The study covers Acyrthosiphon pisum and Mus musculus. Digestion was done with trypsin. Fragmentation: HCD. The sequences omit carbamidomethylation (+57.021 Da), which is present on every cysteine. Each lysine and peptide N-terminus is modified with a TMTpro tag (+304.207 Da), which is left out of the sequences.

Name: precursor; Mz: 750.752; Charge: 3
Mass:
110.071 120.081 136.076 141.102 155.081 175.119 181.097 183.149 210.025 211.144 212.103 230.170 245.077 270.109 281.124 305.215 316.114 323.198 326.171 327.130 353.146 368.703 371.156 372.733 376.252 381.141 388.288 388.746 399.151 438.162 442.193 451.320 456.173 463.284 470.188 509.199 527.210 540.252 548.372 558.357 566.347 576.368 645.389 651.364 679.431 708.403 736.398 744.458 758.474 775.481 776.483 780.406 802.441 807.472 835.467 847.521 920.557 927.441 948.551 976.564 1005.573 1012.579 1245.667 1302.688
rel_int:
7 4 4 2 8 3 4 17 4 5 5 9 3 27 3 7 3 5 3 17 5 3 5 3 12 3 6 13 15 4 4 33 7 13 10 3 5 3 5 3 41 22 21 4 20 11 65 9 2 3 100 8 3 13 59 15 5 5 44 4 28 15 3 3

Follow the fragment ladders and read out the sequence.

Precursor m/z = 750.752, charge = 3+, neutral mass = 2249.234 Da.

y ladder, starting at 19.018 for water plus a proton, read from the C-terminus:
y1 451.320: +432.302 = K(+304.21)
y2 566.347: +115.027 = D
y3 679.431: +113.084 = L/I
y4 776.483: +97.052 = P
y5 847.521: +71.038 = A
y6 976.564: +129.043 = E
y? 1245.667: +269.103 = an open gap
y? 1302.688: +57.021 = G
The whole peptide (MH+) lies 947.55 above the last y ion, matching an open gap

b series | from N-terminus | start H+ (1.007):
b1 376.252: +375.245 = A with the terminal +304.21
b2 463.284: +87.032 = S
b3 576.368: +113.084 = L/I
b4 736.398: +160.030 = C(+57.02)
b5 835.467: +99.069 = V
b6 948.551: +113.084 = L/I
b7 1005.573: +57.022 = G

Combined: ASLCVLG[269.103 Da]EAPLDK. These steps give only the mass of each gap. I and L are not distinguished.

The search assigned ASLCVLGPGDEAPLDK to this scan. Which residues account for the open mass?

PGD weighs 269.101, for the gap of 269.103.
Calculated mass 2249.222 Da; observed 2249.234 Da.

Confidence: 99%
Assignments: 155.081 int GP | 183.149 int PL-CO | 211.144 int PL | 212.103 int GPG | 245.077 int DE | 270.109 int PGD | 305.215 intact tag | 316.114 int DEA | 326.171 int PLD | 327.130 int GPGD | 376.252 b1 | 388.746 y4++ | 399.151 int PGDE | 451.320 y1 | 463.284 b2 | 470.188 int PGDEA | 548.372 a3 | 558.357 b3-H2O | 566.347 y2 | 576.368 b3 | 679.431 y3 | 708.403 a4 | 736.398 b4 | 758.474 y4-H2O | 776.483 y4 | 807.472 a5 | 835.467 b5 | 847.521 y5 | 920.557 a6 | 948.551 b6 | 976.564 y6 | 1005.573 b7 | 1245.667 y9 | 1302.688 y10
Likely also present: TSSAEM[Oxidation]PTIPLGSAVEAIR [z=3] - 175.119 y1 | 651.364 b4 | 780.406 b5 | 802.441 y8 | 927.441 b6 | 1012.579 y10